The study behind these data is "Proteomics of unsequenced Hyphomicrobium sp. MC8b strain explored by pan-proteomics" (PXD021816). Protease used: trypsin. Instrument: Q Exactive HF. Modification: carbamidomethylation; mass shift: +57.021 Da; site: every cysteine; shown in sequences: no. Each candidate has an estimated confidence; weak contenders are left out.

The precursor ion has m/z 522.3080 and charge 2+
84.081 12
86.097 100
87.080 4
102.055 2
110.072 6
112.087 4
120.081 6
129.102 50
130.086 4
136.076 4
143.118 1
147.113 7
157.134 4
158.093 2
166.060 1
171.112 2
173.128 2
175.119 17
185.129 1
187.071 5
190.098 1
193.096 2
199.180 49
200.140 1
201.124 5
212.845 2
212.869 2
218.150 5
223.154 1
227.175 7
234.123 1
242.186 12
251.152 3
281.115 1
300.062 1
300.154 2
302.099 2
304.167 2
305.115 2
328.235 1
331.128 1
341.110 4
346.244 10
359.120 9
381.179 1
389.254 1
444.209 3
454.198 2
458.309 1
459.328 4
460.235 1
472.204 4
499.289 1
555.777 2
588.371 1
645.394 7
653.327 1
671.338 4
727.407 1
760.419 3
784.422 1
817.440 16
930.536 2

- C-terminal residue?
  K, that is, lysine.

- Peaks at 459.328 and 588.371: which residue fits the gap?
  That is a gap of 129.043, so it matches glutamate (E) (residue mass 129.043).

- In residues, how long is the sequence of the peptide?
  Its length is 10 residues.

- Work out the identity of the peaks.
  y(1)	147.11
y(2)	218.15
y(3)	346.24
y(4)	459.33
y(5)	588.37
y(6)	645.39
y(7)	760.42
y(8)	817.44
b(2)	227.18
y(1)-H2O	129.10
y(1)-NH3	130.09
y(2)-H2O	200.14
y(2)-NH3	201.12
y(3)-H2O	328.24
a(2)	199.18
int(LG-CO)	143.12
int(LG)	171.11
int(GE)	187.07
int(IK)	242.19
int(GEI)	300.15
int(DGE)	302.10
int(GDGE)	359.12
imm K-NH3	84.08
imm L/I	86.10
imm E	102.06

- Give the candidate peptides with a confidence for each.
  LLGDGEIKAK (prob. 99%)

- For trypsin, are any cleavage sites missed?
  Total missed: 1 (after K8).